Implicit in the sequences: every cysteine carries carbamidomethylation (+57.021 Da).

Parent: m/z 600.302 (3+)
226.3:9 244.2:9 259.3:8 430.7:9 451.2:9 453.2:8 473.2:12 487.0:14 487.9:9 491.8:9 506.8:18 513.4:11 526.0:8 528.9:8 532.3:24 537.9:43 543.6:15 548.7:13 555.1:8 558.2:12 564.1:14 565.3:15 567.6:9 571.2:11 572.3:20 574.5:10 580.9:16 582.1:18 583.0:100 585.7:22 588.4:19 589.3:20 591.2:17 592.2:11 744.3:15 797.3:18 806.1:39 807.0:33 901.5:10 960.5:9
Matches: {"STPKQNPSNTNEEKPK": "probable, 90%"}
Mods: none
Molecular formula: C74H123N23O29
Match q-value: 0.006
Protein's organism: Mus musculus
Annotation:
y14^3 537.9
y14^2 806.1
b11^2 585.7
y10^2 572.3
y6 744.3
y2 244.2

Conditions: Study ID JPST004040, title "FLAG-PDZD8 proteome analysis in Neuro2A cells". Organism: Mus musculus. Sample conditions: strain: Neuro2A; material: cells; extract: anti-FLAG immunoprecipitate, SDS-PAGE gel. Proteins were cut into peptides with trypsin. Measurements were performed with LTQ Orbitrap as the instrument. Low-resolution MS/MS; allow 0.5 m/z on fragment masses.